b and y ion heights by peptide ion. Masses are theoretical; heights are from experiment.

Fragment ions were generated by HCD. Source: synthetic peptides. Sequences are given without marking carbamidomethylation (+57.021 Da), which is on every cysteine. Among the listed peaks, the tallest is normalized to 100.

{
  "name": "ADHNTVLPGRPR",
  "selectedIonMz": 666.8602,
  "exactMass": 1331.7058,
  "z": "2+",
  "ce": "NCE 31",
  "mz": [175.119, 272.172, 324.130, 438.173, 448.277, 505.299, 539.221, 573.828, 582.347, 638.289, 695.431, 751.373, 794.500, 895.547, 1009.590],
  "rel": [3, 6, 12, 5, 3, 4, 4, 100, 17, 8, 10, 6, 4, 6, 7],
  "assignment": ["y_1", "y_2", "b_3", "b_4", "y_8^2", "y_9^2", "b_5", "y_10^2", "y_5", "b_6", "y_6", "b_7", "y_7", "y_8", "y_9"]
}

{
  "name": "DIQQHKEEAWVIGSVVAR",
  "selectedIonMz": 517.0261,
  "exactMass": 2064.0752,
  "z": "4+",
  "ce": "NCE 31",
  "mz": [175.119, 222.650, 229.118, 246.156, 266.166, 345.224, 357.177, 422.535, 440.220, 444.293, 485.235, 504.741, 531.325, 540.259, 541.271, 588.346, 622.294, 633.299, 682.833, 701.430, 739.375, 750.389, 879.432, 1008.474, 1079.512, 1265.591],
  "rel": [11, 3, 6, 11, 1, 39, 4, 1, 1, 15, 2, 4, 17, 12, 2, 100, 3, 35, 30, 17, 3, 1, 3, 3, 5, 1],
  "assignment": ["y_1", "y_4^2", "b_2", "y_2", "y_5^2", "y_3", "b_3", "b_10^3", "b_7^2", "y_4", "b_4", "b_8^2", "y_5", "b_9^2", "b_14^3", "y_6", "b_5", "b_10^2", "b_11^2", "y_7", "b_12^2", "b_6", "b_7", "b_8", "b_9", "b_10"]
}

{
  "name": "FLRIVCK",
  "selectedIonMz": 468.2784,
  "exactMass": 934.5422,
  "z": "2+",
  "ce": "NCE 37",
  "mz": [147.113, 261.160, 265.676, 307.143, 315.210, 338.202, 394.744, 406.212, 417.261, 519.296, 530.345, 629.413, 675.397, 788.481, 789.444],
  "rel": [39, 12, 3, 58, 2, 1, 5, 7, 100, 7, 61, 79, 20, 18, 15],
  "assignment": ["y_1", "b_2", "b_4^2", "y_2", "b_5^2", "y_5^2", "y_6^2", "y_3", "b_3", "y_4", "b_4", "b_5", "y_5", "y_6", "b_6"]
}

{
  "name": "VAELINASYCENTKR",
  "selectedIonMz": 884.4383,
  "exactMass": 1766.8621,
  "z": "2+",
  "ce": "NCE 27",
  "mz": [171.113, 175.119, 300.155, 303.214, 404.262, 413.239, 518.305, 526.324, 529.240, 621.780, 640.366, 647.347, 678.322, 711.404, 734.864, 798.436, 799.386, 807.378, 834.904, 970.441, 1057.473, 1128.510, 1242.553, 1355.637, 1468.721, 1597.764],
  "rel": [28, 13, 60, 3, 4, 61, 7, 16, 1, 13, 4, 4, 21, 11, 19, 2, 19, 18, 9, 20, 57, 36, 100, 31, 4, 4],
  "assignment": ["b_2", "y_1", "b_3", "y_2", "y_3", "b_4", "y_4", "b_5", "y_8^2", "y_10^2", "b_6", "y_5", "y_11^2", "b_7", "y_12^2", "b_8", "y_13^2", "y_6", "y_14^2", "y_7", "y_8", "y_9", "y_10", "y_11", "y_12", "y_13"]
}

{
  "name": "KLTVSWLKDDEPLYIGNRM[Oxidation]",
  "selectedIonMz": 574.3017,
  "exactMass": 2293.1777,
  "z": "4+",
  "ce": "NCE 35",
  "mz": [166.053, 218.602, 242.186, 247.113, 303.655, 322.154, 343.234, 358.211, 385.187, 436.197, 442.302, 471.586, 490.255, 493.219, 529.334, 536.313, 589.291, 593.827, 606.303, 620.336, 658.348, 658.351, 706.875, 715.414, 763.417, 769.366, 828.498, 844.948, 882.450, 883.433, 956.593, 1071.620, 1186.647],
  "rel": [10, 1, 8, 1, 16, 1, 4, 1, 5, 8, 10, 1, 1, 100, 4, 2, 2, 9, 38, 1, 30, 30, 10, 6, 13, 20, 9, 3, 1, 1, 1, 1, 1],
  "assignment": ["y_1", "y_3^2", "b_2", "y_4^2", "y_5^2", "y_2", "b_3", "b_6^2", "y_6^2", "y_3", "b_4", "b_12^3", "y_8^2", "y_4", "b_5", "b_9^2", "y_14^3", "b_10^2", "y_5", "b_16^3", "b_11^2", "b_17^3", "b_12^2", "b_6", "b_13^2", "y_6", "b_7", "b_14^2", "y_7", "y_14^2", "b_8", "b_9", "b_10"]
}

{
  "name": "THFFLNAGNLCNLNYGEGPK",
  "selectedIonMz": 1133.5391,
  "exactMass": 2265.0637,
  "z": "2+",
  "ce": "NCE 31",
  "mz": [147.113, 239.114, 244.166, 301.187, 386.182, 430.230, 487.251, 533.251, 646.335, 650.314, 760.378, 764.357, 831.415, 877.441, 888.436, 890.417, 991.484, 1002.479, 1083.015, 1115.563, 1151.515, 1264.599, 1378.642, 1435.663, 1502.721, 1506.701, 1620.744, 1733.828],
  "rel": [6, 100, 8, 32, 91, 6, 24, 35, 15, 22, 14, 28, 14, 9, 4, 4, 8, 10, 4, 13, 22, 6, 11, 19, 5, 17, 18, 10],
  "assignment": ["y_1", "b_2", "y_2", "y_3", "b_3", "y_4", "y_5", "b_4", "b_5", "y_6", "b_6", "y_7", "b_7", "y_8", "b_8", "b_15^2", "y_9", "b_9", "y_19^2", "b_10", "y_10", "y_11", "y_12", "y_13", "b_13", "y_14", "y_15", "y_16"]
}

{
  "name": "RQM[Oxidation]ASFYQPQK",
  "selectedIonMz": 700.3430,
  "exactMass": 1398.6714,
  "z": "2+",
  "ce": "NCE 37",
  "mz": [147.113, 275.171, 295.639, 369.174, 372.224, 432.202, 450.705, 500.283, 503.239, 514.735, 563.261, 590.271, 663.346, 737.340, 810.414, 897.446, 900.403, 968.484, 1028.462, 1125.515, 1253.573],
  "rel": [16, 16, 3, 2, 100, 2, 2, 1, 4, 1, 1, 12, 1, 48, 1, 1, 26, 1, 36, 1, 2],
  "assignment": ["y_1", "y_2", "b_5^2", "b_6^2", "y_3", "b_3", "b_7^2", "y_4", "b_4", "b_8^2", "b_9^2", "b_5", "y_5", "b_6", "y_6", "y_7", "b_7", "y_8", "b_8", "b_9", "b_10"]
}

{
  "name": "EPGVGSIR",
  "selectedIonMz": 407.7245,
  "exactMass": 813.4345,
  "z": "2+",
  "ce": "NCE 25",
  "mz": [175.119, 266.166, 288.203, 294.677, 343.203, 375.235, 432.257, 531.325, 588.346],
  "rel": [5, 1, 5, 2, 9, 7, 100, 3, 26],
  "assignment": ["y_1", "y_5^2", "y_2", "y_6^2", "y_7^2", "y_3", "y_4", "y_5", "y_6"]
}

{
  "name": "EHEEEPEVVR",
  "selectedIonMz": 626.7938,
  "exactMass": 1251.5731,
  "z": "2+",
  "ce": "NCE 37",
  "mz": [175.119, 267.109, 396.151, 562.273, 599.351, 728.394, 857.436, 986.479],
  "rel": [42, 78, 25, 20, 100, 43, 55, 72],
  "assignment": ["y_1", "b_2", "b_3", "y_9^2", "y_5", "y_6", "y_7", "y_8"]
}

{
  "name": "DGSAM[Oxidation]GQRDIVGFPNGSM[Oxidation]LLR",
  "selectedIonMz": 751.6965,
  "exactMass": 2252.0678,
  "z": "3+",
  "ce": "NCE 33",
  "mz": [173.056, 175.119, 260.088, 288.203, 331.125, 401.287, 410.174, 452.239, 467.688, 478.160, 524.230, 525.774, 548.323, 573.764, 602.275, 635.354, 692.376, 806.419, 888.465, 903.472, 934.368, 961.982, 983.443, 997.501, 1047.452, 1050.540, 1107.562, 1146.521, 1203.542, 1206.630, 1350.611],
  "rel": [5, 19, 11, 6, 5, 6, 2, 86, 34, 2, 8, 6, 4, 3, 4, 4, 23, 30, 11, 100, 30, 4, 3, 4, 21, 6, 22, 7, 26, 6, 16],
  "assignment": ["b_2", "y_1", "b_3", "y_2", "b_4", "y_3", "b_8^2", "y_8^2", "b_9^2", "b_5", "b_10^2", "y_9^2", "y_4", "b_11^2", "b_12^2", "y_5", "y_6", "y_7", "y_16^2", "y_8", "b_9", "y_17^2", "b_19^2", "y_18^2", "b_10", "y_9", "y_10", "b_11", "b_12", "y_11", "b_13"]
}

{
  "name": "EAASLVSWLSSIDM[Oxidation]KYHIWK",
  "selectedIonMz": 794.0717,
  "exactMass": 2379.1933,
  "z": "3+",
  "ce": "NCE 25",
  "mz": [147.113, 201.087, 272.124, 333.192, 359.156, 472.240, 571.309, 712.356, 768.898, 861.937, 905.453, 954.987, 1011.529, 1055.046, 1090.564],
  "rel": [6, 75, 27, 7, 17, 13, 9, 16, 16, 23, 72, 97, 37, 53, 100],
  "assignment": ["y_1", "b_2", "b_3", "y_2", "b_4", "b_5", "b_6", "y_11^2", "y_12^2", "y_13^2", "y_14^2", "y_15^2", "y_16^2", "y_17^2", "y_18^2"]
}

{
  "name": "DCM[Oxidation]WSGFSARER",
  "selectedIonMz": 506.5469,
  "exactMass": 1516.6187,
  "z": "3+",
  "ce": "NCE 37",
  "mz": [175.119, 266.154, 276.065, 304.162, 309.670, 383.204, 411.714, 423.100, 455.230, 548.270, 618.332, 621.788, 822.422, 909.454],
  "rel": [44, 3, 26, 5, 4, 4, 32, 7, 100, 98, 5, 15, 7, 8],
  "assignment": ["y_1", "y_4^2", "b_2", "y_2", "y_5^2", "y_6^2", "y_7^2", "b_3", "y_8^2", "y_9^2", "y_5", "y_10^2", "y_7", "y_8"]
}

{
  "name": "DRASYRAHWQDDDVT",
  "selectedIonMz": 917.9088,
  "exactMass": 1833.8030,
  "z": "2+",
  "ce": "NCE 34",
  "mz": [110.071, 272.135, 636.305, 693.819, 751.332, 808.845, 860.395],
  "rel": [4, 5, 18, 60, 71, 100, 37],
  "assignment": ["H immonium", "b_2", "b_10^2", "b_11^2", "b_12^2", "b_13^2", "y_14^2"]
}